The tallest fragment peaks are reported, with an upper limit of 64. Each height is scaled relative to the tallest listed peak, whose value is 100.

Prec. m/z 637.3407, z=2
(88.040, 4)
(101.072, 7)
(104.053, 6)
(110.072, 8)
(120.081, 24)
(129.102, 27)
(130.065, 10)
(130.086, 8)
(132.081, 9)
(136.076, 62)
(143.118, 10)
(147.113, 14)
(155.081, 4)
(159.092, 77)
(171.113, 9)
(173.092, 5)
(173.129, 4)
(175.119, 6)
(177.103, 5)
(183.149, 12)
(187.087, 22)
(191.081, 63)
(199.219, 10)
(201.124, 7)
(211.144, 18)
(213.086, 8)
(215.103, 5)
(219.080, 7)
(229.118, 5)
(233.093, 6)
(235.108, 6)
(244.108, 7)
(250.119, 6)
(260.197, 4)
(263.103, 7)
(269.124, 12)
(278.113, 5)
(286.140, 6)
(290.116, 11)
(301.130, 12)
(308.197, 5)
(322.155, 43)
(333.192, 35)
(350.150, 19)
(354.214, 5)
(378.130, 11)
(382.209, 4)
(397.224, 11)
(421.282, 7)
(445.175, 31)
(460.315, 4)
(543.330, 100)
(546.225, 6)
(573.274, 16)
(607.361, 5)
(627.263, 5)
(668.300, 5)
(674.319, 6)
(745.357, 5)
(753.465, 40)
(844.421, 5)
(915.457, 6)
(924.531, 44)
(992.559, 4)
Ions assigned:
* 129.102 = y1-18
* 130.086 = y1-17
* 136.076 = imm. Y
* 147.113 = y1
* 159.092 = imm. W
* 183.149 = PL-28 internal
* 211.144 = PL internal
* 244.108 = WG internal
* 269.124 = GNP internal
* 308.197 = PLP internal
* 322.155 = a2
* 333.192 = y2
* 350.150 = b2
* 382.209 = GNPL internal
* 397.224 = PIW internal
* 421.282 = PLPI internal
* 543.330 = y4
* 607.361 = PLPIW internal
* 753.465 = y6
* 924.531 = y8
Peptide: YWGNPLPIWK
Certainty: fair
Other contenders: YWGNPIPIWK (speculative)
I/L variants: identical fragment masses.
Precursor neutral mass: 1272.667 Da

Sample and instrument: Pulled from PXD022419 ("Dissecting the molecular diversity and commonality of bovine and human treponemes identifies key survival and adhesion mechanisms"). Recorded for this sample: organism: Treponema phagedenis; material: cell pellet. Proteolysis: trypsin. Mass spectrometer used: Q Exactive.